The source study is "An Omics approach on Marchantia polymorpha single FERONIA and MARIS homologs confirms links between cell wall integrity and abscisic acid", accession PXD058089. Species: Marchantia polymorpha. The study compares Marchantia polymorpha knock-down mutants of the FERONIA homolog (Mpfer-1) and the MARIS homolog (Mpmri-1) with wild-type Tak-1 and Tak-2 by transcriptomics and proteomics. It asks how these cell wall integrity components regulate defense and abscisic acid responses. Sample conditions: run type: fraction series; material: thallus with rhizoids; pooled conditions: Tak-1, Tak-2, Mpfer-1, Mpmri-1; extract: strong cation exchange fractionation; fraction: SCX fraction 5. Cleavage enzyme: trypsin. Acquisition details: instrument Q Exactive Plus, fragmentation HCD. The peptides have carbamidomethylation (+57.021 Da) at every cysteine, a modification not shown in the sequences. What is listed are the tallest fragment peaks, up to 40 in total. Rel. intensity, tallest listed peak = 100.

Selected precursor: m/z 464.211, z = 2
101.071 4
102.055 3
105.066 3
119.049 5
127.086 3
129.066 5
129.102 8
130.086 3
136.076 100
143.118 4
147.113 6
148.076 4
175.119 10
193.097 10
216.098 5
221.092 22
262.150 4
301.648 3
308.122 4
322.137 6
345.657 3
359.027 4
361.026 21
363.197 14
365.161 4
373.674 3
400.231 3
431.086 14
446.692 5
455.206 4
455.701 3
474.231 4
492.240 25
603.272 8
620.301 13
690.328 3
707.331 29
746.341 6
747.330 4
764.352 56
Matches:
1. YGSQETSR, confident, 99%
Molecular formula: C37H58N12O16; Explained intensity: 77%; Bond coverage: 7 of 7; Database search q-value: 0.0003; From protein: Uncharacterized protein (AXG93_3017s1310, A0A176WGK5); Measured neutral mass: 926.407 Da; Order not fixed by the main ion series: none
Peak identities:
| m/z | ion |
|---|---|
| 101.071 | immonium Q |
| 102.055 | immonium E |
| 136.076 | immonium Y |
| 175.119 | y1 |
| 193.097 | a2 |
| 216.098 | internal SQ |
| 221.092 | b2 |
| 262.150 | y2 |
| 301.648 | y5-H2O²⁺ |
| 308.122 | b3 |
| 345.657 | y6-NH3²⁺ |
| 363.197 | y3 |
| 373.674 | y7-H2O²⁺ |
| 455.206 | prec-H2O²⁺ |
| 455.701 | prec-NH3²⁺ |
| 474.231 | y4-H2O |
| 492.240 | y4 |
| 603.272 | y5-NH3 |
| 620.301 | y5 |
| 707.331 | y6 |
| 746.341 | y7-H2O |
| 747.330 | y7-NH3 |
| 764.352 | y7 |